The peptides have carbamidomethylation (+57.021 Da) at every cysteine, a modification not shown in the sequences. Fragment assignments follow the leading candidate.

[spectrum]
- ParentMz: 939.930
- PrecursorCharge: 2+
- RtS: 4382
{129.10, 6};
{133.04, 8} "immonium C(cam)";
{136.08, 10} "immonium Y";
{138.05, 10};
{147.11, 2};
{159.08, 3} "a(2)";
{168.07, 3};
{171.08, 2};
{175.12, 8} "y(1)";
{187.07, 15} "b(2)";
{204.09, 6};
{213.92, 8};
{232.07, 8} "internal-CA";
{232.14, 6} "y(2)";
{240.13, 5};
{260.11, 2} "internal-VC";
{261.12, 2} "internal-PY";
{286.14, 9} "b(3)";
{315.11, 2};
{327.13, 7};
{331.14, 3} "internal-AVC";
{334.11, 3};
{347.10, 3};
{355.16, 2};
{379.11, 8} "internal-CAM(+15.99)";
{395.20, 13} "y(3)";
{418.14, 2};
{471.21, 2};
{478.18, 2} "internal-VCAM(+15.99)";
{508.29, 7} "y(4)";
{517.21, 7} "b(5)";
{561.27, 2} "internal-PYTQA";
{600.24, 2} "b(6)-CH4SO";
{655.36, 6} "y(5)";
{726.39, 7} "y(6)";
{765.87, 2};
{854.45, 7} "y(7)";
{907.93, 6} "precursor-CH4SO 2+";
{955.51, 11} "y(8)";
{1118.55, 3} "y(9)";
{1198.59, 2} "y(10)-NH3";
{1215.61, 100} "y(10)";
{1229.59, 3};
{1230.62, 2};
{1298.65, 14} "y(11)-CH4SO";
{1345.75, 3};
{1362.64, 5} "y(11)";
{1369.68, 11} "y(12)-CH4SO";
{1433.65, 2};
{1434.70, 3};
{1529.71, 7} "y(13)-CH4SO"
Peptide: DAVCAM(+15.99)PYTQAFIYGR
P(correct): 99%
Modifications: oxidation on M6 | Monoisotopic mass: 1877.8440 Da | Explained intensity: 79% | From protein: Uncharacterized protein (DPMN_045243, A0A9D4D5V9) | Protein's organism: Dreissena polymorpha | Observed mass: 1877.845 Da | Order not shown by the fragments: D1-A2, C4-A5

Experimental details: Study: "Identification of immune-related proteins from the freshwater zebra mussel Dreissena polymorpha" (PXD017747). The analysed material came from Dreissena polymorpha. For digestion, trypsin was used. Spectrometer: Q Exactive HF.